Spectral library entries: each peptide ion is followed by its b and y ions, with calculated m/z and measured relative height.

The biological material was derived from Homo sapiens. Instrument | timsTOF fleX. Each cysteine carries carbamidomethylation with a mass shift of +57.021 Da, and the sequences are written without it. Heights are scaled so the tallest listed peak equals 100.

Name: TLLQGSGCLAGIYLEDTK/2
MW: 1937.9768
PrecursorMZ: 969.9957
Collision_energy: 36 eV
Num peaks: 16
363.187 75 y3
492.230 100 y4
600.335 68 b6
605.314 55 y5
768.377 68 y6
817.387 73 b8
881.461 34 y7
930.471 45 b9
938.483 56 y8
1001.508 44 b10
1009.520 61 y9
1058.530 56 b11
1171.614 79 b12
1282.635 87 y11
1339.656 44 y12
1426.688 56 y13

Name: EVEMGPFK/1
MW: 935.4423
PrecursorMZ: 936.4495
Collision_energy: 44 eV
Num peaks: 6
358.161 62 b3
391.234 64 y3
448.255 57 y4
579.296 100 y5
708.339 59 y6
790.344 15 b7

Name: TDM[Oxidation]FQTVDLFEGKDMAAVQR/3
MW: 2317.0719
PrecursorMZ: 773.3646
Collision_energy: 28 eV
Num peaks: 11
303.178 47 y2
364.117 94 b3
459.745 57 y8^2
488.256 30 y9^2
511.186 54 b4
740.367 96 y13^2
790.388 65 y7
840.425 57 y15^2
904.454 100 y16^2
975.504 60 y9
977.988 67 y17^2

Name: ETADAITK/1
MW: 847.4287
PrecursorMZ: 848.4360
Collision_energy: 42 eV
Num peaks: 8
248.160 65 y2
361.245 60 y3
417.162 67 b4
432.282 24 y4
488.199 61 b5
547.309 84 y5
601.283 100 b6
702.330 53 b7